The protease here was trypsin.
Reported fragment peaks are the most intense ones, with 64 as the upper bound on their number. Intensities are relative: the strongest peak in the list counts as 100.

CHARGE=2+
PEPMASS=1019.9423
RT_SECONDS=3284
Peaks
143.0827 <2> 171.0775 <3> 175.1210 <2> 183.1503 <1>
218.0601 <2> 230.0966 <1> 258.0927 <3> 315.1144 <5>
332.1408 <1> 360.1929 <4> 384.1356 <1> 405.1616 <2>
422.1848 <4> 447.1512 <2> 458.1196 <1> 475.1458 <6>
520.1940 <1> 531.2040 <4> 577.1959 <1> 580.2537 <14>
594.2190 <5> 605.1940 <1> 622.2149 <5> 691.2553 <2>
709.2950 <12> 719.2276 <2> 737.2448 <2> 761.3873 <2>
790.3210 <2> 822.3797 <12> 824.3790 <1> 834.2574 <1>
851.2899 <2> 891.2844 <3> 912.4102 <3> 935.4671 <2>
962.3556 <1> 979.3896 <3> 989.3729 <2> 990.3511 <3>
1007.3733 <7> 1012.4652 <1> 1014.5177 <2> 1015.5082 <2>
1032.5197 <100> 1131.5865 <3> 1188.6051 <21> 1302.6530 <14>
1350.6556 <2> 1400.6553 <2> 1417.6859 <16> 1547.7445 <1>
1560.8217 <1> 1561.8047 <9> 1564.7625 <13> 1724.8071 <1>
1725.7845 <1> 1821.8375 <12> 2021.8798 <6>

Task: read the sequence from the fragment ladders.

The precursor has m/z 1019.9423 and charge 2+, which gives a neutral mass of 2037.870 Da.

y series from the C-terminal end, starting value H2O + H+ (19.018):
y1 175.1210: +156.1032 = R
y3 422.1848: +247.0638 = a gap that may be C(+57.02) + S (this step gives no order)
y5 580.2537: +158.0689 = a gap that may be A + S, or G + T (this step gives no order)
y6 709.2950: +129.0413 = E
y7 822.3797: +113.0847 = L/I
y8 935.4671: +113.0874 = L/I
y9 1032.5197: +97.0526 = P
y10 1131.5865: +99.0668 = V
y11 1188.6051: +57.0186 = G
y12 1302.6530: +114.0479 = N
y13 1417.6859: +115.0329 = tentatively D
y14 1564.7625: +147.0766 = F
y15 1724.8071: +160.0446 = C(+57.02)
What is left from the last y ion to MH+: 314.07 = a gap, left open

Stepping through the b ions from the N-terminus, beginning from a proton (1.007):
b2 218.0601: +217.0528 = a gap that may be C(+57.02) + G (this step gives no order)
b3 315.1144: +97.0543 = P
b4 475.1458: +160.0314 = C(+57.02)
b5 622.2149: +147.0691 = F
b6 737.2448: +115.0299 = tentatively D
b7 851.2899: +114.0451 = N
b? 1007.3733: +156.0834 = a gap that may be R, or G + V (this step gives no order)

Putting the steps together: <217.0528>PC[Carbamidomethyl]F<115.0299>NGVPLLE<158.0689><247.0638>R. This is not a full sequence. Any L could be I.

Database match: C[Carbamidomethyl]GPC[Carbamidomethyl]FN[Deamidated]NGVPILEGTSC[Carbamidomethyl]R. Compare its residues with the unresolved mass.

217.0528: C[Carbamidomethyl]G, 217.052 by calculation
115.0299: N[Deamidated], 115.027 by calculation
158.0689: GT, 158.069 by calculation
247.0638: SC[Carbamidomethyl], 247.063 by calculation
The peptide's calculated mass is 2037.871 Da.

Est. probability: 0.98
Assignments:
- y1, 175.1210
- b2, 218.0601
- int. PC[Carbamidomethyl]-CO, 230.0966
- int. PC[Carbamidomethyl], 258.0927
- b3, 315.1144
- y3-NH3, 405.1616
- y3, 422.1848
- a4, 447.1512
- b4, 475.1458
- y5, 580.2537
- a5, 594.2190
- b5, 622.2149
- int. PC[Carbamidomethyl]FN[Deamidated]NG, 691.2553
- y6, 709.2950
- b6-H2O, 719.2276
- b6, 737.2448
- y7, 822.3797
- b7-NH3, 834.2574
- b7, 851.2899
- b8-NH3, 891.2844
- y8, 935.4671
- b9-H2O, 989.3729
- b9-NH3, 990.3511
- b9, 1007.3733
- y9-H2O, 1014.5177
- y9-NH3, 1015.5082
- y9, 1032.5197
- y10, 1131.5865
- y11, 1188.6051
- y12, 1302.6530
- y13-NH3, 1400.6553
- y13, 1417.6859
- y14-NH3, 1547.7445
- y14, 1564.7625
- y15, 1724.8071
- y16, 1821.8375